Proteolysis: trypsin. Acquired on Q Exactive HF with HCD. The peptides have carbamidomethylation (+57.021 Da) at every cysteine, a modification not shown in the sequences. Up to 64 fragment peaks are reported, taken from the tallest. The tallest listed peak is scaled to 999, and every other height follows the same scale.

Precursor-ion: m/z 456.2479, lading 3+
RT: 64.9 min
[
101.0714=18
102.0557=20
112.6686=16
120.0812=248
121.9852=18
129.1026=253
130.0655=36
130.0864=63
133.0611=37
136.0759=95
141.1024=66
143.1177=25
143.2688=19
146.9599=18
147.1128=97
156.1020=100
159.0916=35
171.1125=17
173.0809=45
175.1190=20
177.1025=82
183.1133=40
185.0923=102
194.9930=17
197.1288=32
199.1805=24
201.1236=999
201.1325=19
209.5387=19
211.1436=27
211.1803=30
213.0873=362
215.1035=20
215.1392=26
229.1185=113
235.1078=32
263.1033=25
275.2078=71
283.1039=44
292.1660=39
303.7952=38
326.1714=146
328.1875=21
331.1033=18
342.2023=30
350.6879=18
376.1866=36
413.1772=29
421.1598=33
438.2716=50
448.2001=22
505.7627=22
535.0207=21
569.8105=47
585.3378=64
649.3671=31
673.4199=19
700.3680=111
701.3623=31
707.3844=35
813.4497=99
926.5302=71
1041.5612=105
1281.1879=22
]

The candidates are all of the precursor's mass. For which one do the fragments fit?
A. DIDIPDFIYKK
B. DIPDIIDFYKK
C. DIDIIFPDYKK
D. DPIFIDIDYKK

B, i.e. DIPDIIDFYKK. Matched b and y ions: 6 for A, 12 for B, 5 for C and 7 for D.

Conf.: firm
Assignments:
Imm-F: 120.0812
y1-18: 129.1026
y1-17: 130.0864
Imm-Y: 136.0759
y1: 147.1128
int PD-28: 185.0923
a2: 201.1236
int IP: 211.1436
int PD: 213.0873
b2: 229.1185
int DF-28: 235.1078
int DF: 263.1033
y2: 275.2078
int YK: 292.1660
b3: 326.1714
int DII: 342.2023
y5^2: 350.6879
int IDF: 376.1866
y3: 438.2716
y9^2: 569.8105
y4: 585.3378
y5: 700.3680
y6: 813.4497
y7: 926.5302
y8: 1041.5612